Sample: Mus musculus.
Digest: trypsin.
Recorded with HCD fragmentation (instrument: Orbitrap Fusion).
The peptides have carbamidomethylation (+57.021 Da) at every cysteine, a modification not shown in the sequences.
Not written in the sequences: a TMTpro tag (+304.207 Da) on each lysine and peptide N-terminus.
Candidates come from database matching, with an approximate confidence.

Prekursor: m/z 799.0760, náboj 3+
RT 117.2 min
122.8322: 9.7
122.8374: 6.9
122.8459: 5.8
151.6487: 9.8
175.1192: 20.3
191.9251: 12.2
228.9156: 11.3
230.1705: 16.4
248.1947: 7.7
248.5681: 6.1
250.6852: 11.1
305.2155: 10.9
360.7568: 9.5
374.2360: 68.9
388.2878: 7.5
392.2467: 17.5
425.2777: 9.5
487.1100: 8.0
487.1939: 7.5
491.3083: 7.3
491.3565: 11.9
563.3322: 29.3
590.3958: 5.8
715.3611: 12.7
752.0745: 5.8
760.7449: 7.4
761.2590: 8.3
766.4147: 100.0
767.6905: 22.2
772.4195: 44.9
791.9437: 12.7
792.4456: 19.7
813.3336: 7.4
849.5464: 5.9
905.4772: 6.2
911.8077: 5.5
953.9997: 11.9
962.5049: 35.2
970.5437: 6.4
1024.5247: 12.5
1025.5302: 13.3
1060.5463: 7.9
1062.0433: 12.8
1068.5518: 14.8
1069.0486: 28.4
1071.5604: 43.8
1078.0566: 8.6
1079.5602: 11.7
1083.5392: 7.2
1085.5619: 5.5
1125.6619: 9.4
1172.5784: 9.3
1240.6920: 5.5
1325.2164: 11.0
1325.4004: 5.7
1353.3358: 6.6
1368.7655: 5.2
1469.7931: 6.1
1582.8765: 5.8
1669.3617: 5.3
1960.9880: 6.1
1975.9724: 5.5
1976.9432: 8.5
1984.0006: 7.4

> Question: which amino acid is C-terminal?
It is arginine (R).

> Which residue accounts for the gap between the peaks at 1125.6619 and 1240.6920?
The gap amounts to 115.0301; the matching residue is aspartate (D) at residue mass 115.0269.

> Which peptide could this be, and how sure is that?
S(+79.97)PEDLTQDFEELKR, 99%

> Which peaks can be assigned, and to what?
y1 = 175.12, cleaved tag = 305.22, y3++ = 360.76, y4++ = 425.28, y6++ = 563.33, y2-NH3 = 590.40, b4-H3PO4 = 715.36, precursor-H3PO4+++ = 766.41, y10++ = 791.94, y10++ 13C = 792.45, b4 = 813.33, y4 = 849.55, y13-NH3++ = 954.00, y13++ = 962.50, y6 = 1125.66, b8-H3PO4 = 1172.58, y7 = 1240.69, y9 = 1469.79, y10 = 1582.88

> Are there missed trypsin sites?
After K13; 1 in total.

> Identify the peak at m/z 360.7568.
Peak m/z 360.7568 -> y3++: the last 3 residues (LKR), charge 2+.